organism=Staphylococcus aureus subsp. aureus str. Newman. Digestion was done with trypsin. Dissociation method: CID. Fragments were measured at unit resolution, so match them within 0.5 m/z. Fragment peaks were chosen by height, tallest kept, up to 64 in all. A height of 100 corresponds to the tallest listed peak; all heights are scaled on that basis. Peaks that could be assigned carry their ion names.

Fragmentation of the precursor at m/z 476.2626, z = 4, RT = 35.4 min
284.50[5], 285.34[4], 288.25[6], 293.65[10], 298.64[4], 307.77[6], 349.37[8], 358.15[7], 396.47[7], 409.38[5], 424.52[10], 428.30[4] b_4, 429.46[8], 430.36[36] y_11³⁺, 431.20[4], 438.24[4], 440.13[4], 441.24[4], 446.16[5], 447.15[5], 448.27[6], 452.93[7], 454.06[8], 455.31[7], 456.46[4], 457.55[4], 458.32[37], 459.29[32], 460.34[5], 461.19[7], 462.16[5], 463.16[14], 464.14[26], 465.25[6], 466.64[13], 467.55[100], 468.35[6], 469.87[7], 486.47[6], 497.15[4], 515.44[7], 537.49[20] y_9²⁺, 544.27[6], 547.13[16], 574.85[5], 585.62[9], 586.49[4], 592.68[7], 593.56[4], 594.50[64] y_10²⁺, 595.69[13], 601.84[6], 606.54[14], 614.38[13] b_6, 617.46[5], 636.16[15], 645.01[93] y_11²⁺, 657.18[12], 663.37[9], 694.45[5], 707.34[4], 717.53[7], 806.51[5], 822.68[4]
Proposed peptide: VKEASVTNDTLNNQIKK (prob. 98%)
Formula: C80H140N24O29; Cleavages seen: 4 of 16; Protein: D-aminoacyl-tRNA deacylase (dtd, A6QHH5); Position in protein: 8-24; Measured neutral mass: 1901.021 Da; Stretches of unproven order: V1-A4, S5-V6, D9-K17